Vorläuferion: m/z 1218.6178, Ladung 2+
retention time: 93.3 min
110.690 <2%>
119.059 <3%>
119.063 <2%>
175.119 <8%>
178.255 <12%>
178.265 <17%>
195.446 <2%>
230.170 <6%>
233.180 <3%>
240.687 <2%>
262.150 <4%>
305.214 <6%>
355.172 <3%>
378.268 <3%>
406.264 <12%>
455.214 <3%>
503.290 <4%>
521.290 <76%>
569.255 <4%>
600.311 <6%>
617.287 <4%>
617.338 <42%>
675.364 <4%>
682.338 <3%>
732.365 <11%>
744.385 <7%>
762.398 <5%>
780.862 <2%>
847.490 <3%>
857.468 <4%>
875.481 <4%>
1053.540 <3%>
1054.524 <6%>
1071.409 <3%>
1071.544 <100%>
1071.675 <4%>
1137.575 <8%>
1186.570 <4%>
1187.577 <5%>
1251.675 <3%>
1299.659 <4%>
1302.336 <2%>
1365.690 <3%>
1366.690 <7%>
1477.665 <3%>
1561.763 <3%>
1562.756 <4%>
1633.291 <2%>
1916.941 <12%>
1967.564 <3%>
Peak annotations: 175.119 = y1 +R | 262.150 = y2 +S | 503.290 = y4 +IQ | 617.338 = y5 +N | 732.365 = y6 +D | 1071.544 = y9 +PLE | 1186.570 = y10 +D | 1299.659 = y11 +I | 1561.763 = y13 +FD | 406.264 = b1 +(+304.21)-T | 521.290 = b2 +D | 675.364 = b4 +PG | 762.398 = b5 +S | 875.481 = b6 +I | 1137.575 = b8 +FD | 1365.690 = b10 +ID | 600.311 = y5-NH3 | 1053.540 = y9-H2O | 1054.524 = y9-NH3 | 744.385 = b5-H2O | 857.468 = b6-H2O | 378.268 = a1 | 847.490 = a6 | 455.214 = internal DPLE | 569.255 = internal PLEDN | 682.338 = internal PLEDNI | 305.214 = tag ion | 1187.577 = y10+i | 1562.756 = y13+i
Proposed peptides:
1. (+304.21)-TDPGSIFDIDPLEDNIQSR	0.99
Chemical formula: C99[13C]7H167N25[15N]2O38
Monoisotopic mass: 2435.2141 Da
Intensity explained: 78%
Backbone bonds with an ion: 13 of 18
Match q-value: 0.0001
Taxon: Mus musculus
Observed mass: 2435.221 Da

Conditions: Species of origin: Mus musculus. Sample conditions: material: heart. Digestion enzyme: trypsin. Instrument: Orbitrap Fusion Lumos (fragmentation by HCD).